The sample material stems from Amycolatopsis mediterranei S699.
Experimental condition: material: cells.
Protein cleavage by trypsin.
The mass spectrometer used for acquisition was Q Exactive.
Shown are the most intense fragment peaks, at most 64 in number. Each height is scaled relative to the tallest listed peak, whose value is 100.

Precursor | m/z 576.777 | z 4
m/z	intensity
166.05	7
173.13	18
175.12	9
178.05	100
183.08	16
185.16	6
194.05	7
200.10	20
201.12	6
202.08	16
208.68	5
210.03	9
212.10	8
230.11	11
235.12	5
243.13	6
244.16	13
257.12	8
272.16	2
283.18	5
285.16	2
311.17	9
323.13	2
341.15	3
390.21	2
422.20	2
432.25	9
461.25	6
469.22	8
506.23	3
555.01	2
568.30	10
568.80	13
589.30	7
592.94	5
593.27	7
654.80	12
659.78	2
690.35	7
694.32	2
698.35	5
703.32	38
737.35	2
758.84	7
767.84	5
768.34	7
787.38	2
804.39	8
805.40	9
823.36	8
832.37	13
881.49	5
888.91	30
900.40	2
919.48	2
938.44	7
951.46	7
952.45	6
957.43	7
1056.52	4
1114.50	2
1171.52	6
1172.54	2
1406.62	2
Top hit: AQGATVLEEPHDVSD(cam)EHGTVR
Conf.: 0.50
Competing matches: AQGATVLEEPH(cam)DVSDEHGTVR (prob. 0.10); AQGATVLEEPHD(cam)VSDEHGTVR (prob. 0.05)
Peak labels (best match): y(1) (175.12), y(4) (432.25), y(5)^2 (285.16), y(6) (698.35), y(8) (957.43), y(9) (1056.52), y(10) (1171.52), y(11)^2 (654.80), y(12)^2 (703.32), y(12)^3 (469.22), y(13)^2 (767.84), y(14)^2 (832.37), y(15)^2 (888.91), y(15)^3 (592.94), y(16)^2 (938.44), b(2) (200.10), b(3) (257.12), y(12)-H2O^2 (694.32), y(13)-H2O^2 (758.84), y(14)-H2O^2 (823.36), b(2)-NH3 (183.08), int GAT-H2O (212.10), int GAT (230.11), y(15)^3+i (593.27), y(13)^2+i (768.34)